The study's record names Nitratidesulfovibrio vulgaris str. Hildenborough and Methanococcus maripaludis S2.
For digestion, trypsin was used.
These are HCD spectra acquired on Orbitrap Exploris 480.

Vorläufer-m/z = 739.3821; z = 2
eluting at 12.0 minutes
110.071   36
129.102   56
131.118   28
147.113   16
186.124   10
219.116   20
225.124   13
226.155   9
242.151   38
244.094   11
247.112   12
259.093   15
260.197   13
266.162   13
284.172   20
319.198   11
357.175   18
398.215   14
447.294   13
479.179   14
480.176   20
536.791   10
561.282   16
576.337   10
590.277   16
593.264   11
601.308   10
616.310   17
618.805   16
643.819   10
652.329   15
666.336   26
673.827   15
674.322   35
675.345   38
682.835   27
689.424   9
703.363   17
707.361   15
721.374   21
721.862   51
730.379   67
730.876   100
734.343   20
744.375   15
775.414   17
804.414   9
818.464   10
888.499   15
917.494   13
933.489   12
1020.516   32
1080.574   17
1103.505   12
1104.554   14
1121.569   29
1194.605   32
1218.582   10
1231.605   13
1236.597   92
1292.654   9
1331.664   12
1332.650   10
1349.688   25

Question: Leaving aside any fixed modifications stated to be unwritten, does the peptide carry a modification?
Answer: Nope.

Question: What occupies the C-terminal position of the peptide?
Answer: K, lysine.

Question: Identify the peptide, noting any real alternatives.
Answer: KGTSTDITLYNHK
Reliability: 90%

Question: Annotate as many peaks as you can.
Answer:
147.11 y1
284.17 y2
398.22 y3
561.28 y4
775.41 y6
888.50 y7
1104.55 y9
1292.65 y11
1349.69 y12
675.35 y12++
186.12 b2
590.28 b6
703.36 b7
804.41 b8
917.49 b9
1080.57 b10
1194.61 b11
1331.66 b12
666.34 b12++
129.10 y1-H2O
266.16 y2-H2O
1332.65 y12-NH3
357.18 b4-NH3
730.38 p-H2O++
730.88 p-NH3++
110.07 imm. H
Another precursor seems to contribute: LQDTSDELEKTAK [z=2] - b2 242.15, y3 319.20, y4 447.29, y5 576.34, y6 689.42, y7 818.46, y8 933.49, y10 1121.57, y11 1236.60